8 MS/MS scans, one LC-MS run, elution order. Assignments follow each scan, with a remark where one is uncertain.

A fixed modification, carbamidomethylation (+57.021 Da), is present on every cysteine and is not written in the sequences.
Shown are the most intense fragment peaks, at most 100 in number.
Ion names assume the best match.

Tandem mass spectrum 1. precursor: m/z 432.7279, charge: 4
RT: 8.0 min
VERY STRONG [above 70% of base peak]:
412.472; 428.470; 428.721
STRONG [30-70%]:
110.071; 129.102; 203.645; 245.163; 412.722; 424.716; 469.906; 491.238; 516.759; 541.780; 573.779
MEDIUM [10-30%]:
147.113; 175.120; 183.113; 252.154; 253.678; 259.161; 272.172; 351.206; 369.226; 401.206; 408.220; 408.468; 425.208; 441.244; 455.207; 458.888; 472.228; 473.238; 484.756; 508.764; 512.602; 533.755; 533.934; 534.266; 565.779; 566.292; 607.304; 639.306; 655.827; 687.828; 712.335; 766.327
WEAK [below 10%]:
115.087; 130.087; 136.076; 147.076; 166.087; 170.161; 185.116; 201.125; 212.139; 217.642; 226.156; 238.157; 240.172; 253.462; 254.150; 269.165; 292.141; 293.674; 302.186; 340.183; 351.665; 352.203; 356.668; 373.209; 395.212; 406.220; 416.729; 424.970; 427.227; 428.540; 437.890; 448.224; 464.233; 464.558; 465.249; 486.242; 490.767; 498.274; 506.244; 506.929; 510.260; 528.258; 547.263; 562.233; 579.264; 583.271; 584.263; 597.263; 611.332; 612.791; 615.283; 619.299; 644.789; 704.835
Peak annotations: {"175.120": "y1", "272.172": "y2", "369.226": "y3", "185.116": "y3++", "473.238": "y8++", "516.759": "y9++", "573.779": "y10++", "639.306": "y11++", "687.828": "y12++", "458.888": "y12+++", "491.238": "y13+++", "533.934": "y14+++", "129.102": "b2++", "226.156": "b4++", "486.242": "b13+++", "352.203": "y3-NH3", "441.244": "y8-CH4SO++", "484.756": "y9-CH4SO++", "541.780": "y10-CH4SO++", "607.304": "y11-CH4SO++", "655.827": "y12-CH4SO++", "240.172": "b2-NH3", "217.642": "b4-NH3++", "340.183": "b6-NH3++", "416.729": "prec-CH4SO++++", "428.470": "prec-NH3++++", "428.721": "prec-NH3++++ isotope", "534.266": "y14+++ isotope"}
Candidate sequences:
  KKPPMNSMR(me2)GGM(ox)PPR (confidence 60%)
  KKPPMNSM(ox)R(me2)GGMPPR (confidence 20%)
  another sequence or form (confidence 20%)

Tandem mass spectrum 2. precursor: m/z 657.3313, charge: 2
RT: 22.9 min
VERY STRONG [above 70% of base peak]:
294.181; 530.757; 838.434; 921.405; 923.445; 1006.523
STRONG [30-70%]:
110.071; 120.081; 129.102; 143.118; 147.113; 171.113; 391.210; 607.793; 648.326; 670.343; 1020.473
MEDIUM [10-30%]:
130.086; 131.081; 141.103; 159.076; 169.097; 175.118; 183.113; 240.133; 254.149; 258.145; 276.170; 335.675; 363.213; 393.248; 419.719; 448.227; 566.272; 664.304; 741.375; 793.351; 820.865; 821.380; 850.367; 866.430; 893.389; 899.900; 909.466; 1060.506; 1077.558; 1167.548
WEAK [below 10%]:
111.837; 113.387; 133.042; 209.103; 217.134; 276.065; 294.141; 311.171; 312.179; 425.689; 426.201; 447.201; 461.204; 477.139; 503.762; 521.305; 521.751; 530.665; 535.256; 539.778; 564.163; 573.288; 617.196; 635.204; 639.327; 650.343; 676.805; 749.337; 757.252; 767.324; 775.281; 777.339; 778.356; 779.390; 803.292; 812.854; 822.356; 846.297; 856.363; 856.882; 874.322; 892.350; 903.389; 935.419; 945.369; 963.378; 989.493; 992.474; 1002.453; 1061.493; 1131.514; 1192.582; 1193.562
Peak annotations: none
Candidate sequences: no peptide assigned

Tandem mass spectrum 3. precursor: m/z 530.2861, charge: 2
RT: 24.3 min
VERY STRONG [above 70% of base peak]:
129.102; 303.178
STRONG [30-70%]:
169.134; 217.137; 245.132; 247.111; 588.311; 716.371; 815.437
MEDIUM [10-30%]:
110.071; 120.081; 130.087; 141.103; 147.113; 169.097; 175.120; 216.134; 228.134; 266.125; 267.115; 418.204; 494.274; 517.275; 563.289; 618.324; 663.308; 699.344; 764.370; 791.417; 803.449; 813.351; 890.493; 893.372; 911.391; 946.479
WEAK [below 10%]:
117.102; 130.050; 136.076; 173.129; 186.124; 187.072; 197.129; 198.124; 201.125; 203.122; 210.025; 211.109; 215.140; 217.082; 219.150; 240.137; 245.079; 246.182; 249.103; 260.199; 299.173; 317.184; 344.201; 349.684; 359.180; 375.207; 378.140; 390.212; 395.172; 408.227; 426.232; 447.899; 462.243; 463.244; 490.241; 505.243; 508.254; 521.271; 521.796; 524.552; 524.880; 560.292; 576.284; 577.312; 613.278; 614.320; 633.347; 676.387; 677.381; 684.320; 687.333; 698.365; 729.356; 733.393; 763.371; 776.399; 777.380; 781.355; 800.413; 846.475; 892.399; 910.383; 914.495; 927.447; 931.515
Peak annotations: {"175.120": "y1", "303.178": "y2", "418.204": "y3", "517.275": "y4", "588.311": "y5", "716.371": "y6", "815.437": "y7", "408.227": "y7++", "946.479": "y8", "245.132": "b2", "344.201": "b3", "699.344": "y6-NH3", "217.137": "a2", "299.173": "internal-VQA"}
Candidate sequences:
  LMVQAVN(deam)QR (confidence 99%)

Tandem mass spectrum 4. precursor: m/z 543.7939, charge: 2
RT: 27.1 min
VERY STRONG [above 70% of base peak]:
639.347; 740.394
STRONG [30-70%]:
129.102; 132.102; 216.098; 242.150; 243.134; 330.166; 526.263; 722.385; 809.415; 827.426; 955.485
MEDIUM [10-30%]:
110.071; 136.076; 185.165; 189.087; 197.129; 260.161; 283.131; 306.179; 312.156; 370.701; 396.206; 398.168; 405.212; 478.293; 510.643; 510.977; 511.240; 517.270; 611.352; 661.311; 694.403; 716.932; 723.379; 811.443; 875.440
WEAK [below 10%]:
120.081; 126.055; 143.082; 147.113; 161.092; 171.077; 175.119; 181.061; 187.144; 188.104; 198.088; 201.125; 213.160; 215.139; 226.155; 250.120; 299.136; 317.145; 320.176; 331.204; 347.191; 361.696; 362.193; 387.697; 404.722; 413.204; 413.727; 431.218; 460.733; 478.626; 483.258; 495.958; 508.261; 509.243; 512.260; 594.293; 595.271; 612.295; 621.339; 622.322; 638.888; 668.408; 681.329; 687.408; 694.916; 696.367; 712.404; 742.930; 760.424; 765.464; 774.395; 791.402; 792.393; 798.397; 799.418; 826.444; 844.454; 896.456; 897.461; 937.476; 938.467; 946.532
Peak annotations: {"132.102": "y1", "260.161": "y2", "347.191": "y3", "226.155": "b2", "526.263": "b5", "639.347": "b6", "320.176": "b6++", "740.394": "b7", "370.701": "b7++", "827.426": "b8", "955.485": "b9", "242.150": "y2-H2O", "243.134": "y2-NH3", "330.166": "y3-NH3", "431.218": "y4-NH3", "621.339": "b6-H2O", "622.322": "b6-NH3", "722.385": "b7-H2O", "361.696": "b7-H2O++", "809.415": "b8-H2O", "405.212": "b8-H2O++", "937.476": "b9-H2O", "938.467": "b9-NH3", "611.352": "a6", "712.404": "a7", "161.092": "internal-TS-CO", "171.077": "internal-TS-H2O", "187.144": "internal-IT-CO", "188.104": "internal-SQ-CO", "189.087": "internal-TS", "197.129": "internal-IT-H2O", "198.088": "internal-SQ-H2O", "215.139": "internal-IT", "216.098": "internal-SQ", "299.136": "internal-TSQ-H2O", "317.145": "internal-TSQ", "398.168": "internal-PAND"}
Candidate sequences:
  KPANDITSQL (confidence 99%)

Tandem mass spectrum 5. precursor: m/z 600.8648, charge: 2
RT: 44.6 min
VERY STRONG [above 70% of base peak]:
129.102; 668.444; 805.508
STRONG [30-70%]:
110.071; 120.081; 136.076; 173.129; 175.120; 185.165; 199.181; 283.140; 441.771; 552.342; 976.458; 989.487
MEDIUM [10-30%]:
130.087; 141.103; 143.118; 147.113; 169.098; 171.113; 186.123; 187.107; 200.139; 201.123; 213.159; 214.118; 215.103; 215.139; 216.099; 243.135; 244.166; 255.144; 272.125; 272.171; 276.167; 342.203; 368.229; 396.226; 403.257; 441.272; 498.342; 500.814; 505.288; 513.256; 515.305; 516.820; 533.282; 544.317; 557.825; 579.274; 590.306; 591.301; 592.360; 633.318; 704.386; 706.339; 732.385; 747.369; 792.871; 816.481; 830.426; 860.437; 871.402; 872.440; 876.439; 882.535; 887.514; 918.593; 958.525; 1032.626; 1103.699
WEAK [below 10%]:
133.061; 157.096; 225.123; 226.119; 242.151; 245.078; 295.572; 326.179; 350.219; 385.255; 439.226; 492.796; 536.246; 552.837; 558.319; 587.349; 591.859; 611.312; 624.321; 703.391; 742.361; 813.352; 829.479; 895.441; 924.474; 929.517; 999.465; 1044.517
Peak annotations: {"175.120": "y1", "272.171": "y2", "385.255": "y3", "498.342": "y4", "668.444": "y6", "805.508": "y7", "403.257": "y7++", "918.593": "y8", "1032.626": "y9", "516.820": "y9++", "552.342": "y10++", "169.098": "b2", "283.140": "b3", "396.226": "b4", "533.282": "b5", "590.306": "b6", "703.391": "b7", "816.481": "b8", "368.229": "y3-NH3", "141.103": "a2", "255.144": "a3", "505.288": "a5", "591.859": "prec-H2O++", "592.360": "prec-NH3++", "110.071": "immonium H"}
Candidate sequences:
  PANLHGIILPR (confidence 99%)

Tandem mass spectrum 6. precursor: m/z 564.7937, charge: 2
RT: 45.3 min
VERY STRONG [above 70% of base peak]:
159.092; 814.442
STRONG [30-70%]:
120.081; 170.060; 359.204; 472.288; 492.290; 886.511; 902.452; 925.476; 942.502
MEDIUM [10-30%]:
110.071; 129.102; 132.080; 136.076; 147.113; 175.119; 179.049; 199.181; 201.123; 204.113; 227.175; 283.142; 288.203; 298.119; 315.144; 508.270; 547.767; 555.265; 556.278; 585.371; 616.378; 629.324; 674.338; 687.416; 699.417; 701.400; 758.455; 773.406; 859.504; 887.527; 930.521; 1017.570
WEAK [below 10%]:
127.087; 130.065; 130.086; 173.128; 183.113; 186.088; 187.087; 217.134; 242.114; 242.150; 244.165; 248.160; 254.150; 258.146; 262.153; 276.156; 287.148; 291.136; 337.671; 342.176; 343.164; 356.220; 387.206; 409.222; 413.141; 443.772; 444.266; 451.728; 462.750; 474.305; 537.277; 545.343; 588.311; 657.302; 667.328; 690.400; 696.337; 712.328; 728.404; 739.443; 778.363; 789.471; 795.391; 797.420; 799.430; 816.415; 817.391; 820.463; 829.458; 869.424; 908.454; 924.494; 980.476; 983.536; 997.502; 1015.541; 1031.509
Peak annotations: {"175.119": "y1", "262.153": "y2", "359.204": "y3", "472.288": "y4", "585.371": "y5", "699.417": "y6", "814.442": "y7", "942.502": "y8", "315.144": "b2", "657.302": "b5", "342.176": "y3-NH3", "797.420": "y7-NH3", "924.494": "y8-H2O", "925.476": "y8-NH3", "462.750": "y8-H2O++", "298.119": "b2-NH3", "413.141": "b3-NH3", "287.148": "a2", "556.278": "prec-NH3++", "343.164": "internal-N(deam)NL", "159.092": "immonium W"}
Candidate sequences:
  WQN(deam)NLLPSR (confidence 99%)

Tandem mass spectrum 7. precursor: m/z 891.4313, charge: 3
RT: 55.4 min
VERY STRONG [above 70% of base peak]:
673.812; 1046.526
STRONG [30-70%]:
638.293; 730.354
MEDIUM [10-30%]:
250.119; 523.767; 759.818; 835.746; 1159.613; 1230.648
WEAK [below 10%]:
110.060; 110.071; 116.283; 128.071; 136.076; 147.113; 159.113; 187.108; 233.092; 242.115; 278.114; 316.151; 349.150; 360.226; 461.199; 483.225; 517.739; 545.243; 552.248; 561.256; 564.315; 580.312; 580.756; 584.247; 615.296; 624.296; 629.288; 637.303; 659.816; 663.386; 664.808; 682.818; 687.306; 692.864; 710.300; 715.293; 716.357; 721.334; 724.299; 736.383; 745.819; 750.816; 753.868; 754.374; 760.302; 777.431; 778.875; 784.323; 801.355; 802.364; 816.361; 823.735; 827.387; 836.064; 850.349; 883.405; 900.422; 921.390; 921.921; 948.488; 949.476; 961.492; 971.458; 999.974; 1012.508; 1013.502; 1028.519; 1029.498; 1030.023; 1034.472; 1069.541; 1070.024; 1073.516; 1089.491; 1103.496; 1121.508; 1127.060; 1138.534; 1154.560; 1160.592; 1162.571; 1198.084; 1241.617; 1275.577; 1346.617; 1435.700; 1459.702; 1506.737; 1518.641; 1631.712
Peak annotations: {"147.113": "y1", "827.387": "y7", "1073.516": "y9", "1241.617": "y11", "1435.700": "y13", "1506.737": "y14", "753.868": "y14++", "948.488": "y17++", "1012.508": "y18++", "1069.541": "y19++", "1127.060": "y20++", "1162.571": "y21++", "1198.084": "y22++", "278.114": "b2", "349.150": "b3", "971.458": "b18-H2O++", "250.119": "a2", "110.071": "immonium H", "136.076": "immonium Y", "754.374": "y14++ isotope"}
Candidate sequences:
  NYAADNQIYIAGHPAFVNYSTSQK (confidence 90%)

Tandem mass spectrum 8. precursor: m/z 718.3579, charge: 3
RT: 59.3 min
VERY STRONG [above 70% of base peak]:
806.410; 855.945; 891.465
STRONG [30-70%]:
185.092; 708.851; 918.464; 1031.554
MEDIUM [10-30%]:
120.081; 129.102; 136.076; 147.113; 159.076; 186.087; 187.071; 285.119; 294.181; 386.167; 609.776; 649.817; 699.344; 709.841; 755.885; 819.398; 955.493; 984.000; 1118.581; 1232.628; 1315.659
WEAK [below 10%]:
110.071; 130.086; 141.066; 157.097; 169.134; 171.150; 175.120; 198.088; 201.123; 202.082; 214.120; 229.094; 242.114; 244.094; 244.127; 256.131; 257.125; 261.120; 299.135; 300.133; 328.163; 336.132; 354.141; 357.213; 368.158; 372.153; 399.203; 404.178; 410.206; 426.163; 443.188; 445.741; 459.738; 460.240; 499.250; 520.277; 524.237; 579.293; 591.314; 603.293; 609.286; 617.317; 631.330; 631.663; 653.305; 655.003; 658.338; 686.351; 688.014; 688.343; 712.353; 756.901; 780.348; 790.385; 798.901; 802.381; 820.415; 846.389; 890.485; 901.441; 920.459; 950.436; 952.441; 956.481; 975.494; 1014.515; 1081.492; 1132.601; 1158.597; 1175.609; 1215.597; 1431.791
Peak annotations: {"175.120": "y1", "780.348": "y6", "649.817": "y10++", "699.344": "y11++", "755.885": "y12++", "806.410": "y13++", "855.945": "y14++", "891.465": "y15++", "955.493": "y16++", "984.000": "y17++", "187.071": "b2", "244.094": "b3", "372.153": "b4", "443.188": "b5", "1081.492": "y8-H2O", "975.494": "y17-NH3++", "354.141": "b4-H2O", "426.163": "b5-NH3", "524.237": "b6-H2O", "159.076": "a2", "712.353": "prec-H2O+++", "186.087": "internal-GQ", "201.123": "internal-VT", "257.125": "internal-AGQ", "328.163": "internal-AGQA", "136.076": "immonium Y"}
Candidate sequences:
  N(deam)AGQAVTIVAQYRPEEYSR (confidence 98%)

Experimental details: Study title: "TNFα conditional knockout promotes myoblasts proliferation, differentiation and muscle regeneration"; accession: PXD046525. In terms of species, the sample is from Mus musculus. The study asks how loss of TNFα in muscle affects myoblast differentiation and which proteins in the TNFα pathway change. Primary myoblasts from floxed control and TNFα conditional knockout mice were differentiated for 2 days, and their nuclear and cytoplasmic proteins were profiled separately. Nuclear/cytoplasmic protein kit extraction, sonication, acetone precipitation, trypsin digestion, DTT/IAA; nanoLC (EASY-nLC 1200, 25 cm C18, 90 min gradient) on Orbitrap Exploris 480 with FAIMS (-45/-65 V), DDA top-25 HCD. Sample conditions: material: primary myoblasts; genotype: floxed control (Tnf flox); time: 2 days differentiation; extract: nuclear protein fraction. Digested with trypsin. Fragmentation by HCD; spectra measured on Orbitrap Exploris 480.